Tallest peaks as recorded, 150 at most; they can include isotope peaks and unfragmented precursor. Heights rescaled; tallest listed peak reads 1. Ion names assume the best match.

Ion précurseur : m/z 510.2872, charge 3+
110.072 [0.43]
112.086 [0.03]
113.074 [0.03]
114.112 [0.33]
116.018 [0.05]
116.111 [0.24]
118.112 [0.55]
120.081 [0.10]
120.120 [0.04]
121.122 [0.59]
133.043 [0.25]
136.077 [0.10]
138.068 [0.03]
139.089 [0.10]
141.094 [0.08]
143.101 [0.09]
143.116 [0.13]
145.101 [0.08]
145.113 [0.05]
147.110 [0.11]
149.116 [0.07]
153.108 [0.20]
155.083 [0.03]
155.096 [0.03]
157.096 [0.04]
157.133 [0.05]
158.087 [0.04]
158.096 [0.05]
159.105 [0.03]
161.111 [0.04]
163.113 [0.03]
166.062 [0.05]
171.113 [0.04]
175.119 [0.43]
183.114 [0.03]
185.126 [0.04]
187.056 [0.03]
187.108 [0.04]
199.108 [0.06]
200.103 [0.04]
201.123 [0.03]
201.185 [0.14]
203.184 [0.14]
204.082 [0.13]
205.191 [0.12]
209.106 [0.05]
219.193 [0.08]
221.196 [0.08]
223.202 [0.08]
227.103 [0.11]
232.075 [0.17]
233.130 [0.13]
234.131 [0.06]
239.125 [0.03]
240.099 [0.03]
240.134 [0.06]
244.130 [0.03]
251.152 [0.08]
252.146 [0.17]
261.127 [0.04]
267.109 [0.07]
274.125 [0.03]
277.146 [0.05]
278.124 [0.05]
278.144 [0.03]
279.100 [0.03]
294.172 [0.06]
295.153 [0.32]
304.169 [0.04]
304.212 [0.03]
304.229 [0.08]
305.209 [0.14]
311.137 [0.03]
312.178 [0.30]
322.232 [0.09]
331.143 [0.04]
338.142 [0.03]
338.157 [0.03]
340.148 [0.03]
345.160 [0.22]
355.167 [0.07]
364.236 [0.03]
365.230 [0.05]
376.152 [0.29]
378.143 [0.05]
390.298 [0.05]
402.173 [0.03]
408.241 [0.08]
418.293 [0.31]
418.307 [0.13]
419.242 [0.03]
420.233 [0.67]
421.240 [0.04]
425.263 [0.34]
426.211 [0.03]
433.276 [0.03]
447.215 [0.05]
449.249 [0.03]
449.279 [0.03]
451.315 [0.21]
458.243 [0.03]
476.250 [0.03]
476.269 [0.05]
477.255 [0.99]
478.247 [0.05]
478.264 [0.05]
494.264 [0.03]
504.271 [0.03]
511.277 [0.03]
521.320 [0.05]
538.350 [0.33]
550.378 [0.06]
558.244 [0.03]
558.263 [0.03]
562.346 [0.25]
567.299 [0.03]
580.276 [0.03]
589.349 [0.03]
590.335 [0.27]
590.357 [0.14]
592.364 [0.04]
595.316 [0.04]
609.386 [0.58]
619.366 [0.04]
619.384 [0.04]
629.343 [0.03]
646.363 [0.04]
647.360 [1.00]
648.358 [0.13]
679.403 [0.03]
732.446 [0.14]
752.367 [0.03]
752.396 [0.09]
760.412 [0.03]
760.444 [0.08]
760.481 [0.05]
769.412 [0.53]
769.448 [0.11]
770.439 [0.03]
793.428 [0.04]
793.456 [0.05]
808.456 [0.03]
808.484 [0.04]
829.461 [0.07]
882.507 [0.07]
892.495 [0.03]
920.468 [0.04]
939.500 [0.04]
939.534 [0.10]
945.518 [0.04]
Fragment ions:
ion	m/z
y1+ +R	175.119
y2+ +H	312.178
y3+ +I	425.263
y4+ +L	538.350
y5+ +A	609.386
y6+ +C[Carbamidomethyl]	769.412
y7+ +L	882.507
y8+ +G	939.534
b1+ +[iTRAQ8plex]-D	420.233
b2+ +G	477.255
b3+ +L	590.335
b4+ +G	647.360
b5+ +L	760.444
b6+ +C[Carbamidomethyl]	920.468
y2-NH3+	295.153
y3-NH3+	408.241
y4-NH3+	521.320
y5-NH3+	592.364
y6-NH3+	752.396
a3+	562.346
int GL-CO	143.116
int GL	171.113
int C[Carbamidomethyl]A-CO	204.082
int C[Carbamidomethyl]A	232.075
int IH	251.152
int GLC[Carbamidomethyl]	331.143
int LC[Carbamidomethyl]A	345.160
int LIH	364.236
int LC[Carbamidomethyl]AL	458.243
immonium H	110.072
immonium R-NH3	112.086
immonium C(cam)	133.043
reporter ion	114.112
reporter ion	116.111
reporter ion	118.112
reporter ion	120.120
reporter ion	121.122
b1+ isotope	421.240
b4+ isotope	648.358
Best hit: [iTRAQ8plex]-DGLGLC[Carbamidomethyl]ALIHR (prob. 99%)
Modifications: an iTRAQ 8-plex tag on the N-terminus and carbamidomethylation on C6 | Chemical formula: C59[13C]7H113N20[15N]O18S | Error: -6.6 ppm | Bond coverage: 10 of 10 | Species: Felis catus | Observed mass: 1527.840 Da | Order taken from the database: none

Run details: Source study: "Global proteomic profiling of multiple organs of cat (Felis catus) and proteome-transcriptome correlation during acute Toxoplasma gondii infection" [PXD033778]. Sample origin: Felis catus. Recorded for this sample: time: 7 days post-infection. Cleaved with trypsin. For these measurements the instrument was TripleTOF 5600.